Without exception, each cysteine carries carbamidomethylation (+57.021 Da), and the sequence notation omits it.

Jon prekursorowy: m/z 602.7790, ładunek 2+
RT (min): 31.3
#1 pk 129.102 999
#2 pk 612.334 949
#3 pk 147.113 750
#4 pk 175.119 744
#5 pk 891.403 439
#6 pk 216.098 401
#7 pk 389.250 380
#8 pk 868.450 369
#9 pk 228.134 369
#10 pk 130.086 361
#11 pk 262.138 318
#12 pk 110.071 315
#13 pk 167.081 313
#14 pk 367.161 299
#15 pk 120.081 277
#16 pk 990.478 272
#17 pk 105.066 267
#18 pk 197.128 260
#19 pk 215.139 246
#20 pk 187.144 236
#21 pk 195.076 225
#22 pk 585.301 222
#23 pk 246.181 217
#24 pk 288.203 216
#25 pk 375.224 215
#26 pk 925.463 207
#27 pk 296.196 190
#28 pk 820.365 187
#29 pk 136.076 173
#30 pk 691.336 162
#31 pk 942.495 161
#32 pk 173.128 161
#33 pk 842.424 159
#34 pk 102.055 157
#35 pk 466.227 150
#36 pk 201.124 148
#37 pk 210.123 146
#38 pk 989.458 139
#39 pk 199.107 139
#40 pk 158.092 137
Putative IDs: {"SQM[Oxidation]TEPGPDVK": 0.99}
Modifications: oxidation on M3 | Bonds covered: 5 of 10 | Measured neutral mass: 1203.543 Da
Peaks accounted for:
#1 pk 129.102 999 (y1-H2O)
#2 pk 612.334 949 (y6)
#3 pk 147.113 750 (y1)
#4 pk 175.119 744 (?)
#5 pk 891.403 439 (?)
#6 pk 216.098 401 (b2)
#7 pk 389.250 380 (?)
#8 pk 868.450 369 (?)
#9 pk 228.134 369 (?)
#10 pk 130.086 361 (y1-NH3)
#11 pk 262.138 318 (?)
#12 pk 110.071 315 (?)
#13 pk 167.081 313 (?)
#14 pk 367.161 299 (int. PGPD)
#15 pk 120.081 277 (?)
#16 pk 990.478 272 (?)
#17 pk 105.066 267 (?)
#18 pk 197.128 260 (?)
#19 pk 215.139 246 (?)
#20 pk 187.144 236 (?)
#21 pk 195.076 225 (?)
#22 pk 585.301 222 (?)
#23 pk 246.181 217 (y2)
#24 pk 288.203 216 (?)
#25 pk 375.224 215 (?)
#26 pk 925.463 207 (y9-CH4SO)
#27 pk 296.196 190 (?)
#28 pk 820.365 187 (?)
#29 pk 136.076 173 (?)
#30 pk 691.336 162 (?)
#31 pk 942.495 161 (?)
#32 pk 173.128 161 (?)
#33 pk 842.424 159 (y8)
#34 pk 102.055 157 (E immonium)
#35 pk 466.227 150 (int. PGPDV)
#36 pk 201.124 148 (?)
#37 pk 210.123 146 (?)
#38 pk 989.458 139 (y9)
#39 pk 199.107 139 (?)
#40 pk 158.092 137 (?)

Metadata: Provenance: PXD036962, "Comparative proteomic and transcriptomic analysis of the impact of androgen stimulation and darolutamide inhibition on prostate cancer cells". Sample source (organism): Homo sapiens. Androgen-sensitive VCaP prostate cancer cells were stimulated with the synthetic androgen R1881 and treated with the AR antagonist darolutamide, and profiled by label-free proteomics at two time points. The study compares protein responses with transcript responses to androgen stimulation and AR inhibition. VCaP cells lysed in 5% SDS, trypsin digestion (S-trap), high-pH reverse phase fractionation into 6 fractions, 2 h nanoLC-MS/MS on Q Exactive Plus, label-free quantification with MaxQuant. The sample: strain: VCaP; material: prostate cancer cell line. Proteins were subjected to digestion with trypsin. The measurements used Q Exactive Plus as the mass spectrometer and HCD for fragmentation.